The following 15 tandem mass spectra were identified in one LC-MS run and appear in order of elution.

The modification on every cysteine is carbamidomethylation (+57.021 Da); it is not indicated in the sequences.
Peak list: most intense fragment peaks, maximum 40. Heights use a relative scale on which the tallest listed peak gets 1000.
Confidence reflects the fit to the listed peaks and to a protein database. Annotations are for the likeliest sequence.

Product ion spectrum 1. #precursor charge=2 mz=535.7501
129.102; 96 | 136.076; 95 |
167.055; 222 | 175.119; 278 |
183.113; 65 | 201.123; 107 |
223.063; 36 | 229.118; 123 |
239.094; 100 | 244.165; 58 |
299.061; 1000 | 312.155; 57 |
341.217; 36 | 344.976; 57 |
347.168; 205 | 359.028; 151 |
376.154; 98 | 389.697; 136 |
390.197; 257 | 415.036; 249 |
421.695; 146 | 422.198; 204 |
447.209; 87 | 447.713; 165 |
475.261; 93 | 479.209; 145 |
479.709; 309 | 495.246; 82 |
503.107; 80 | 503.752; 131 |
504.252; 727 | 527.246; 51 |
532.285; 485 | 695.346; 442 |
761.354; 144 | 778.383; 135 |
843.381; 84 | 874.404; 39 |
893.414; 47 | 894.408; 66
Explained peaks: 175.119 = y1 +R | 347.168 = y3 +GD | 475.261 = y4 +K | 532.285 = y5 +G | 695.346 = y6 +Y | 421.695 = y7++ +M(+15.99) | 479.209 = y8++ +D | 229.118 = b2 +LD | 376.154 = b3 +M(+15.99) | 778.383 = y7-CH4SO | 389.697 = y7-CH4SO++ | 893.414 = y8-CH4SO | 447.209 = y8-CH4SO++ | 312.155 = b3-CH4SO | 201.123 = a2 | 503.752 = prec-CH4SO++ | 136.076 = Imm-Y
Best match: LDM(+15.99)YGKGDR [99%]
Explained intensity: 40%

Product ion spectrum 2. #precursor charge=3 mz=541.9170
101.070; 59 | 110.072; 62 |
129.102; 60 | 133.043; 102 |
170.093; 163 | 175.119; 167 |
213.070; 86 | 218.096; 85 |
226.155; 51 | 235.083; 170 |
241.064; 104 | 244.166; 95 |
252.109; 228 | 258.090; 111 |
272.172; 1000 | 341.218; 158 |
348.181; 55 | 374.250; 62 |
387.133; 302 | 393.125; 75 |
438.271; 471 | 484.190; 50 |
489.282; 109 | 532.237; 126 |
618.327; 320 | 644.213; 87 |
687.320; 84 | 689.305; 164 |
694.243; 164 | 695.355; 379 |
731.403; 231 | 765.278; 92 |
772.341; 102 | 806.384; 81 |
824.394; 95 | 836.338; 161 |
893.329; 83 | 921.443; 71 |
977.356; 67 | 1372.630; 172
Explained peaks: 175.119 = y1 +R | 374.250 = y3 +AK | 489.282 = y4 +D | 618.327 = y5 +E | 731.403 = y6 +I | 1372.630 = y12 | 252.109 = b2 +NH | 694.243 = b6 | 765.278 = b7 +A | 893.329 = b8 +Q | 235.083 = b2-NH3 | 101.070 = Imm-Q | 110.072 = Imm-H
Best match: NHPDDDAQIEDAKR [99%]
Explained intensity: 30%

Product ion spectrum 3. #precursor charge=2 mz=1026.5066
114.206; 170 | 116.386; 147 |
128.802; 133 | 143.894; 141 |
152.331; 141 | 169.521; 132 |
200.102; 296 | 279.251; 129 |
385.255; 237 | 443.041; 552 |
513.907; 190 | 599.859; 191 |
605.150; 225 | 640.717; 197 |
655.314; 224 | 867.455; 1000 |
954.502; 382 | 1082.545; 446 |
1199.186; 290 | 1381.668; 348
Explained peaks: 385.255 = y3 +PLR | 867.455 = y7 | 954.502 = y8 +S | 1082.545 = y9 +Q | 200.102 = b2 +AQ | 655.314 = b6
Best match: AQAQQQSEVQSPQQEPLR [90%]
Explained intensity: 46%

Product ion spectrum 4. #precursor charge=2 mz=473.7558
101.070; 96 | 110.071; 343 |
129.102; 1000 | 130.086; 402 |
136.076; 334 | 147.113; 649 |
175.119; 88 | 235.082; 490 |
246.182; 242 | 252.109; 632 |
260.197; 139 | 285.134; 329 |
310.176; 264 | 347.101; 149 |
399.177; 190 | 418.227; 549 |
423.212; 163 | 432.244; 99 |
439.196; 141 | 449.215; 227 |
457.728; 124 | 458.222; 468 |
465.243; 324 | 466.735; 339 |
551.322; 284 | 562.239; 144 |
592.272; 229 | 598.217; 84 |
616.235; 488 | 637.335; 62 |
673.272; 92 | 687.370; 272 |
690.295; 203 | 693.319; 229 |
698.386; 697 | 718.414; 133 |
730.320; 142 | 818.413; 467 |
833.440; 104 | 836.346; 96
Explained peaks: 147.113 = y1 +K | 310.176 = y2 +Y | 687.370 = y5 +YTL | 818.413 = y6 +M | 637.335 = b5 | 129.102 = y1-H2O | 130.086 = y1-NH3 | 465.243 = prec-NH3++ | 136.076 = Imm-Y
Best match: KMYTLYK [99%]
Explained intensity: 33%
Apparently also in the isolation window: FHTDDITCADVK [z=3] - 246.182 = y2 | 285.134 = b2 | 432.244 = y4 | 592.272 = y5 | 616.235 = b5 | 693.319 = y6

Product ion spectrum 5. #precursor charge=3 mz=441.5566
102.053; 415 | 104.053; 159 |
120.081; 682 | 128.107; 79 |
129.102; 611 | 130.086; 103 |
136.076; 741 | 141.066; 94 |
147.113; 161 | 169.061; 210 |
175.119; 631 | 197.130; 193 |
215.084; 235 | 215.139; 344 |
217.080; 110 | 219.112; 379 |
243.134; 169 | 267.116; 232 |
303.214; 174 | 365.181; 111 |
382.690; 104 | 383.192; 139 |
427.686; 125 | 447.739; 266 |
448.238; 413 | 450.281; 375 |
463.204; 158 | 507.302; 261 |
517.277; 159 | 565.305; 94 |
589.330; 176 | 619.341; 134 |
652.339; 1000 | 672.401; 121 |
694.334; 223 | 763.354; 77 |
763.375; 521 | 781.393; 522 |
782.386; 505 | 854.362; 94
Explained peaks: 175.119 = y1 +R | 303.214 = y2 +K | 450.281 = y3 +F | 565.305 = y4 +D | 652.339 = y5 +S | 781.393 = y6 +E | 447.739 = y7++ +L | 763.375 = y6-H2O | 169.061 = b2-H2O | 120.081 = Imm-F
Best match: EGEILESDFKR [99%]
Explained intensity: 40%

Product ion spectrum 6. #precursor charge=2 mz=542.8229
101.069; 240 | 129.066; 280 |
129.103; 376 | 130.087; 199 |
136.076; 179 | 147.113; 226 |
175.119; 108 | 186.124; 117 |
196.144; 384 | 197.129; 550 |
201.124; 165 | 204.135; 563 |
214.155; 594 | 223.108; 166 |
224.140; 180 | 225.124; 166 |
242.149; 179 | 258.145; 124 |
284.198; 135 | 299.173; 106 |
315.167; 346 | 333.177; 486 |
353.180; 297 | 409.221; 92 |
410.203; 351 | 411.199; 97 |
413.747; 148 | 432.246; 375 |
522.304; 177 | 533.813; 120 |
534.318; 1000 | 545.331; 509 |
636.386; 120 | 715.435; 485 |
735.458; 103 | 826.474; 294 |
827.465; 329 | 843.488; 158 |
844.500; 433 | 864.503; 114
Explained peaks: 147.113 = y1 +K | 204.135 = y2 +G | 333.177 = y3 +E | 432.246 = y4 +V | 545.331 = y5 +L | 715.435 = y7 +GI | 843.488 = y8 +Q | 242.149 = b2 +QI | 129.103 = y1-H2O | 130.087 = y1-NH3 | 186.124 = y2-H2O | 315.167 = y3-H2O | 826.474 = y8-NH3 | 224.140 = b2-H2O | 225.124 = b2-NH3 | 353.180 = b3-NH3 | 409.221 = b4-H2O | 410.203 = b4-NH3 | 522.304 = b5-H2O | 214.155 = a2 | 533.813 = prec-H2O++ | 284.198 = internal-GIL | 299.173 = internal-IQG
Best match: QIQGILVEGK [99%]
Explained intensity: 59%

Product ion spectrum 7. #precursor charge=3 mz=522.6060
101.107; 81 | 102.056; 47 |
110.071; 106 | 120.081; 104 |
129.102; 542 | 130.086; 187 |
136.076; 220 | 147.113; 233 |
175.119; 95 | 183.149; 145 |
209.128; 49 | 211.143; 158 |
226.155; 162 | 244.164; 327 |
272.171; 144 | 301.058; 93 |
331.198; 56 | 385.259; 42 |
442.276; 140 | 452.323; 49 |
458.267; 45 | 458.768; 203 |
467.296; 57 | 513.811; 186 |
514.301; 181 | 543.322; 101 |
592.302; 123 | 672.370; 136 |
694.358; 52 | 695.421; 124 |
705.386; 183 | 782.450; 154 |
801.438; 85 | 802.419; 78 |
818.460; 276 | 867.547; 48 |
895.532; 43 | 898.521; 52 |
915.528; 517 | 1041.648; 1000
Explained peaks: 175.119 = y1 +R | 272.171 = y2 +P | 385.259 = y3 +L | 442.276 = y4 +G | 543.322 = y5 +T | 672.370 = y6 +E | 694.358 = b6 | 467.296 = b5-CH4SO | 101.107 = a1 | 102.056 = Imm-E | 136.076 = Imm-Y
Best match: KAIAM(+15.99)YAEETGLPR [99%]
Explained intensity: 17%

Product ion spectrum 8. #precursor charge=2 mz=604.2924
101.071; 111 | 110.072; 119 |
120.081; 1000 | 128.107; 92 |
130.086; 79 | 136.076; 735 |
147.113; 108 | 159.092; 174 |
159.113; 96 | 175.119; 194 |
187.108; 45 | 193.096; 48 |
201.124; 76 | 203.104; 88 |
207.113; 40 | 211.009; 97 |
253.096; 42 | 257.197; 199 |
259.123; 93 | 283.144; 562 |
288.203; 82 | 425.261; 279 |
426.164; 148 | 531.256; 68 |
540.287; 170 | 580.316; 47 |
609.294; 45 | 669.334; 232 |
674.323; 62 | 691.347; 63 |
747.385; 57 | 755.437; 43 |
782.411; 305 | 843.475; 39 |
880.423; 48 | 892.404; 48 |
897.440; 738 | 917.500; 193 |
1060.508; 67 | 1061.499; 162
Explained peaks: 175.119 = y1 +R | 288.203 = y2 +L | 425.261 = y3 +H | 540.287 = y4 +D | 669.334 = y5 +E | 782.411 = y6 +L | 897.440 = y7 +D | 1060.508 = y8 +Y | 426.164 = b3 +FYD | 880.423 = y7-NH3 | 283.144 = a2 | 110.072 = Imm-H | 120.081 = Imm-F | 136.076 = Imm-Y
Best match: FYDLEDHLR [99%]
Explained intensity: 68%

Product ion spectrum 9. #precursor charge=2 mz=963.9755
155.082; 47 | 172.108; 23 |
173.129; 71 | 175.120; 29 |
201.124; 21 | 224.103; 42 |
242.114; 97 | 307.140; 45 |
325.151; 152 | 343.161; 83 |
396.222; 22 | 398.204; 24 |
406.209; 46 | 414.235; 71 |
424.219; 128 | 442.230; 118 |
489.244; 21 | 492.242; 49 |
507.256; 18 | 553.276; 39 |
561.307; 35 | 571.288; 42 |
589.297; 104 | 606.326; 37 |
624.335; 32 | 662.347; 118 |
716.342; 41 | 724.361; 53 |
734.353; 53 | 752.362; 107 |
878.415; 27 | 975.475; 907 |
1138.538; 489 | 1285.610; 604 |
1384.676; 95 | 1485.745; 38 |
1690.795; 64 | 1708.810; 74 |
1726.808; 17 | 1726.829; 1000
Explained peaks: 175.120 = y1 +R | 492.242 = y4 +STE | 662.347 = y6 +AV | 878.415 = y8 +TD | 975.475 = y9 +P | 1138.538 = y10 +Y | 1285.610 = y11 +F | 1384.676 = y12 +V | 1726.829 = y16 | 201.124 = b2 +SI | 442.230 = b5 +PGS | 1708.810 = y16-H2O | 424.219 = b5-H2O | 624.335 = b7-H2O | 173.129 = a2 | 414.235 = a5 | 155.082 = internal-PG | 224.103 = internal-PGS-H2O | 242.114 = internal-PGS | 343.161 = internal-PGST | 589.297 = internal-PGSTVF
Best match: SIPGSTVFYPTDAVSTER [99%]
Explained intensity: 83%

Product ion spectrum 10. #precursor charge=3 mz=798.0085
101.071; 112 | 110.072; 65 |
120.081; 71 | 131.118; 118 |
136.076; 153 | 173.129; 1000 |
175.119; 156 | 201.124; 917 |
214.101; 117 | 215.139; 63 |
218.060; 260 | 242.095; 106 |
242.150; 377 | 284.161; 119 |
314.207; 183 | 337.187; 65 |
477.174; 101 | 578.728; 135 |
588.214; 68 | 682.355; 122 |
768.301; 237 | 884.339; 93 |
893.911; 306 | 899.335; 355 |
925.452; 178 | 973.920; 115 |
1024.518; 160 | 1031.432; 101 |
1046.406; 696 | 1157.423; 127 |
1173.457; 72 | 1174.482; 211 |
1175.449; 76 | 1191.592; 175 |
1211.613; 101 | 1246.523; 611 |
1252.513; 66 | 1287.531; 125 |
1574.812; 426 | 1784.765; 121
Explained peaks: 175.119 = y1 +R | 682.355 = y6 | 925.452 = y8 +QD | 1024.518 = y9 +V | 893.911 = y15++ | 973.920 = y16++ +C | 1031.432 = y17++ +D | 218.060 = b2 +GC | 101.071 = Imm-Q | 110.072 = Imm-H | 136.076 = Imm-Y
Best match: GCIDCPDCYNLVQDAADLHR [90%]
Explained intensity: 20%

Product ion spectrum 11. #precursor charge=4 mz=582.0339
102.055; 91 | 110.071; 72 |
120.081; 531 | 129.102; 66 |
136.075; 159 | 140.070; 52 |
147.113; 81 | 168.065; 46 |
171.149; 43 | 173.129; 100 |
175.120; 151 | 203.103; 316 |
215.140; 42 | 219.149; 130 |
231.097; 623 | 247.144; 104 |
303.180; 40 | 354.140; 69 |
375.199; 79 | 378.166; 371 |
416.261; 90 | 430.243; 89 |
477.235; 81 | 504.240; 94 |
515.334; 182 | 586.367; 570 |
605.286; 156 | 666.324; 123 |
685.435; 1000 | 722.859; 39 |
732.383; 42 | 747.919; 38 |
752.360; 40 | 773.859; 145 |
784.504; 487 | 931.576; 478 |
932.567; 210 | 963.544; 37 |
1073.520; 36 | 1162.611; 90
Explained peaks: 175.120 = y1 +R | 375.199 = y3 +AE | 504.240 = y4 +E | 605.286 = y5 +T | 752.360 = y6 +F | 354.140 = b3 +SEH | 666.324 = b11++ | 722.859 = b12++ +L | 102.055 = Imm-E | 110.071 = Imm-H | 120.081 = Imm-F | 136.075 = Imm-Y
Best match: SEHFVSVRPEYLEFTEAER [90%]
Explained intensity: 22%
Apparently also in the isolation window: TEFVVAVLQR [z=2] - 231.097 = b2 | 303.180 = y2 | 378.166 = b3 | 416.261 = y3 | 477.235 = b4 | 515.334 = y4 | 586.367 = y5 | 685.435 = y6 | 784.504 = y7 | 931.576 = y8

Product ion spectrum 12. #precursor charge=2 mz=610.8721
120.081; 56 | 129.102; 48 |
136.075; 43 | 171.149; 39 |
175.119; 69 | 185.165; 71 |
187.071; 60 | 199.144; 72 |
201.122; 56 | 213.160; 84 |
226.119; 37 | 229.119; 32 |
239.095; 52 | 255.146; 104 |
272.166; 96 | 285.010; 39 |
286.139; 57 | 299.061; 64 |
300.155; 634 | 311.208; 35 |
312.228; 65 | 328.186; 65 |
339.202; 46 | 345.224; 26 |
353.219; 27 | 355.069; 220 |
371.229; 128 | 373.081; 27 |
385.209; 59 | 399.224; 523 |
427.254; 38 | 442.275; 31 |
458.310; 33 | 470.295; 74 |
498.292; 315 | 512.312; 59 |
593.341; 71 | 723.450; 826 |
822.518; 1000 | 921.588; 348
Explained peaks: 175.119 = y1 +R | 442.275 = y4 +GLP | 723.450 = y7 +IPA | 822.518 = y8 +V | 921.588 = y9 +V | 187.071 = b2 +AD | 300.155 = b3 +I | 399.224 = b4 +V | 498.292 = b5 +V | 255.146 = y2-NH3 | 593.341 = y6-NH3 | 371.229 = a4 | 470.295 = a5 | 171.149 = internal-VV-CO | 185.165 = internal-IV-CO | 199.144 = internal-VV | 201.122 = internal-DI-CO | 213.160 = internal-IV | 226.119 = internal-PAG | 229.119 = internal-DI | 312.228 = internal-IVV | 328.186 = internal-DIV | 339.202 = internal-IPAG | 427.254 = internal-DIVV
Best match: ADIVVIPAGLPR [99%]
Explained intensity: 84%

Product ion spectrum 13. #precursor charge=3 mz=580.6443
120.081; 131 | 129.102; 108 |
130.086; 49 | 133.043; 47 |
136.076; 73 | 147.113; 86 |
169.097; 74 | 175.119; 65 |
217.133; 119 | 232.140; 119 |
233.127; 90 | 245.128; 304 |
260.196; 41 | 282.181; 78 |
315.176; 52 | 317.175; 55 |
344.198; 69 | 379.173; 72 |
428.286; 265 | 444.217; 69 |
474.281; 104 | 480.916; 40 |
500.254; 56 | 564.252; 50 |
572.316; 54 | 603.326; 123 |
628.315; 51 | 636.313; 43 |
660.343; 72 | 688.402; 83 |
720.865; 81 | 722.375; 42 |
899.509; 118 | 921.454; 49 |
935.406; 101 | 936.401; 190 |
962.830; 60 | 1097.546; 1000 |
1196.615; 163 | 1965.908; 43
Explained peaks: 175.119 = y1 +R | 232.140 = y2 +G | 444.217 = y4 +PD | 572.316 = y5 +K | 1097.546 = y10 | 1196.615 = y11 +V | 720.865 = y13++ +PF | 480.916 = y13+++ | 169.097 = b2-H2O | 282.181 = b3-H2O | 217.133 = internal-PF-CO | 245.128 = internal-PF | 344.198 = internal-PFV | 120.081 = Imm-F
Best match: VSIPFVPGGWQKPDGR [90%]
Explained intensity: 53%
Apparently also in the isolation window: RFGLEGCDIM(+15.99)IPAIK [z=3] - 147.113 = y1 | 260.196 = y2 | 428.286 = y4 | 474.281 = b4 | 603.326 = b5 | 660.343 = b6 | 688.402 = y6 | 935.406 = b8

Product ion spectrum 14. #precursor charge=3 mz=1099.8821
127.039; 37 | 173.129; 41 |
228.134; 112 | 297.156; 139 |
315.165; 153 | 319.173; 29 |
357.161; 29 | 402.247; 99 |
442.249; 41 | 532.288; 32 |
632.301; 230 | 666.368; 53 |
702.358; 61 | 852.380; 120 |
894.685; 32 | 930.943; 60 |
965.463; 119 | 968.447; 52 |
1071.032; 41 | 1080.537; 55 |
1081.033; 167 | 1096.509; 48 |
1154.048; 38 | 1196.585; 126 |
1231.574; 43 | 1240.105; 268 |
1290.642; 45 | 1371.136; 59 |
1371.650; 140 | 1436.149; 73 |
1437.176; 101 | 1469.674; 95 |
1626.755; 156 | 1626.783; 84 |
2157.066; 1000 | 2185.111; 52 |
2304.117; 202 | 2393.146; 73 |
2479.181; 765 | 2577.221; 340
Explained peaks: 402.247 = y3 +INR | 702.358 = y6 +NAD | 968.447 = y8 +HE | 1626.783 = y14 | 930.943 = y16++ +PH | 1196.585 = y21++ | 2479.181 = y22 +S | 1240.105 = y22++ | 228.134 = b2 +LN | 315.165 = b3 +S | 1080.537 = b19++ | 965.463 = y17-H2O++ | 1071.032 = y19-NH3++ | 1231.574 = y22-NH3++ | 297.156 = b3-H2O | 532.288 = internal-PLSPH
Best match: LNSIEYVSSFPLSPHPEVYGLHENADINR [90%]
Explained intensity: 41%

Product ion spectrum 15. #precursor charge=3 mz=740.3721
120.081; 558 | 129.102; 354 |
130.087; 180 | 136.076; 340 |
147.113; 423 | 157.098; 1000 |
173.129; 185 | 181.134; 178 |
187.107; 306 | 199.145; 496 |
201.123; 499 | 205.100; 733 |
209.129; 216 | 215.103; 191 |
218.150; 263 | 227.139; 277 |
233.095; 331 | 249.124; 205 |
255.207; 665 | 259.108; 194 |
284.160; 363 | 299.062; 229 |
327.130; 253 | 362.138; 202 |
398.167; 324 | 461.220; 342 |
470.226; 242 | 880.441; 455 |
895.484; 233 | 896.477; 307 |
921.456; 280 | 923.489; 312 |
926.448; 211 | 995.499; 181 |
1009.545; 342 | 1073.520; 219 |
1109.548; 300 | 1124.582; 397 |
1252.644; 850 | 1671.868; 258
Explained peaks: 147.113 = y1 +K | 218.150 = y2 +A | 233.095 = b2 +TM | 362.138 = b3 +E | 129.102 = y1-H2O | 130.087 = y1-NH3 | 201.123 = y2-NH3 | 205.100 = a2 | 120.081 = Imm-F
Best match: TMEWIEQQHLNSFLMIAK [90%]
Explained intensity: 25%

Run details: Species sampled: Drosophila melanogaster. Conditions of this sample: strain: w1118; material: sperm from seminal vesicles; time: 7 days old; medium: cornmeal medium. Digested with trypsin. The instrument in this experiment was Q Exactive.